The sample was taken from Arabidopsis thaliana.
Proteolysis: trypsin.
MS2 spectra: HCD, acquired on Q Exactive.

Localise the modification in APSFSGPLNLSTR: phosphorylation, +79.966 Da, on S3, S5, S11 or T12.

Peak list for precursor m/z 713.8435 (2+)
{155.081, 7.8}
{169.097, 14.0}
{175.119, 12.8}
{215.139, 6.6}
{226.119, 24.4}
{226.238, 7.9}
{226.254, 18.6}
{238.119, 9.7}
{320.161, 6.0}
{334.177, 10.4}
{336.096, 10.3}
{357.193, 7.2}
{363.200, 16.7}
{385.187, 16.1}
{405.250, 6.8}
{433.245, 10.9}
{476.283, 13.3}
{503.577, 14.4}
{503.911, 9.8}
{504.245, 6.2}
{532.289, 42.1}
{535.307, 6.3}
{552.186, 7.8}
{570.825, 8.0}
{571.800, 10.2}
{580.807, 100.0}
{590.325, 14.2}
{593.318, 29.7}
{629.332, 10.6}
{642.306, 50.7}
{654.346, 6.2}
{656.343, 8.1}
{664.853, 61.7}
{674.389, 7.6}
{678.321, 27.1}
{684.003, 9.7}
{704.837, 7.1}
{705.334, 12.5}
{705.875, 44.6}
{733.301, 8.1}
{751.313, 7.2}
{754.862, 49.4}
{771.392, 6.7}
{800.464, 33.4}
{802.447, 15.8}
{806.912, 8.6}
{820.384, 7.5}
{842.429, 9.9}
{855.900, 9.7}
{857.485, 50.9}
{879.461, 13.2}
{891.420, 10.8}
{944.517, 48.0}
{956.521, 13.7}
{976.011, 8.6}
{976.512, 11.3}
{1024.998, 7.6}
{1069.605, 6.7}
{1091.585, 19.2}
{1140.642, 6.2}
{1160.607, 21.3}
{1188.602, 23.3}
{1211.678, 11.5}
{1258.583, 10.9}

The modification is on S3: APS[+79.9663]FSGPLNLSTR. Compatible with b3 at 336.096, y9 at 944.517 and y10 at 1091.585: S3. Not compatible: S5. Looking at y7 at 800.464, y8 at 857.485 and y9 at 944.517, the match is with S3, not with S11. What is seen for y7 at 800.464, y8 at 857.485 and y9 at 944.517 fits S3 and does not fit T12.

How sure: high, 99%
Interpreted peaks: y1 175.119; y3 363.200; y4 476.283; y5 590.325; y7 800.464; y8 857.485; y9 944.517; y10 1091.585; y11 1258.583; y12++ 678.321; b2 169.097; b3 336.096; y11-H3PO4 1160.607; y11-H3PO4++ 580.807; y12-H3PO4++ 629.332; b3-H3PO4 238.119; b4-H3PO4 385.187; b5-H2O 552.186; p-H3PO4++ 664.853; p-H2O++ 704.837; p-NH3++ 705.334; int. GP 155.081